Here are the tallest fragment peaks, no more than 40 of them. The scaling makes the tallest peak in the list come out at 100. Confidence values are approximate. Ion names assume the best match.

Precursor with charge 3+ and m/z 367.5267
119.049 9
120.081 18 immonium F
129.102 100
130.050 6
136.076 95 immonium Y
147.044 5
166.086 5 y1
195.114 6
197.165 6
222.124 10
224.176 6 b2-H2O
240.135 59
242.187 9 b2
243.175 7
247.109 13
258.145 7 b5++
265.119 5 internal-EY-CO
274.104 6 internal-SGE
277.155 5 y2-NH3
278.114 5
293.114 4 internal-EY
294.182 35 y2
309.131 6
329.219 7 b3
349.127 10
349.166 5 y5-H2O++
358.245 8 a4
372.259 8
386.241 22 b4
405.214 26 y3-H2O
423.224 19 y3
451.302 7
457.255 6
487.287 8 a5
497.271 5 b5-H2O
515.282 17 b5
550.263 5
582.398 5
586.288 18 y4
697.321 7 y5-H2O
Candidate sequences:
#1 KLSGEYEKF - confident
Monoisotopic mass: 1099.5550 Da | Precursor mass error: +3.0 ppm | Bonds covered: 7 of 8 | Precursor neutral mass: 1099.558 Da

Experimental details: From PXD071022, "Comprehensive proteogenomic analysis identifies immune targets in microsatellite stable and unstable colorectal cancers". Source species: Homo sapiens. Conditions of this sample: material: primary tumor tissue (colon); clinical group: gastrointestinal stromal tumor; extract: HLA class I peptides (W6/32 immunoprecipitation). The experiment did not involve protease digestion of the sample. For these measurements the instrument was Orbitrap Ascend.